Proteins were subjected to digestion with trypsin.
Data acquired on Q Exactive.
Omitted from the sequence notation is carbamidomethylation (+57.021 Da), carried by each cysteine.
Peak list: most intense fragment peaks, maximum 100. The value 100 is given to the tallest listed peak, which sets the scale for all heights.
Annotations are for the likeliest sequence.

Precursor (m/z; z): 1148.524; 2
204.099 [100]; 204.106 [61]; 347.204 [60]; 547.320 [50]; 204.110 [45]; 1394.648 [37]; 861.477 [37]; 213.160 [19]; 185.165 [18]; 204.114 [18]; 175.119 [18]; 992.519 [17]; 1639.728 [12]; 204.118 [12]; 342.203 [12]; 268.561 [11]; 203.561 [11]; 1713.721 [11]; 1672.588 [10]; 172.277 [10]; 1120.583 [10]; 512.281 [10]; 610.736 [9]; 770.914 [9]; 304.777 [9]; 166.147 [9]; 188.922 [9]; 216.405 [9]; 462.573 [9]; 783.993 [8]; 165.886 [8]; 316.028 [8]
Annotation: {"y1": 175.12, "y3": 347.20, "y5": 547.32, "y8": 861.48, "y9": 992.52, "y10": 1120.58, "y12": 1394.65, "y14": 1639.73, "b2": 213.16, "b3": 342.20, "a2": 185.17}
Sequence: LVEAEDNMNCQMSNITVTAR
Probability correct: 99%
Intensity explained: 43%
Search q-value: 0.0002
Observed mass: 2295.033 Da
Order not fixed by the main ion series: L1-V2, A4-D6, N7-M8, N9-C10, S13-I15, T16-V17, T18-A19